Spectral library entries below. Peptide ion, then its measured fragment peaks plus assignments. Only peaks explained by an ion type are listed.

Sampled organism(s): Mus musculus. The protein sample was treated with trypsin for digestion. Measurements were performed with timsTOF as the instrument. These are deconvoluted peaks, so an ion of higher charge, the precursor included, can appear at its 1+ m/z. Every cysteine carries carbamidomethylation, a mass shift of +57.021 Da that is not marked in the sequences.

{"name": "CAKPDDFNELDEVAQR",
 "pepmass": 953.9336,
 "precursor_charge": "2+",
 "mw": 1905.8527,
 "mz": [175.119, 200.139, 204.080, 232.075, 360.170, 374.213, 602.326, 687.273, 717.356, 830.440, 959.482, 1220.593, 1335.613, 1547.695, 1675.793],
 "h": [112, 69, 215, 281, 110, 56, 128, 88, 46, 56, 41, 102, 115, 999, 222],
 "ion": ["y1", "int. AK", "a2", "b2", "b3", "y3", "y5", "b6", "y6", "y7", "y8", "y10", "y11", "y13", "y14"]}
Est. probability: 99%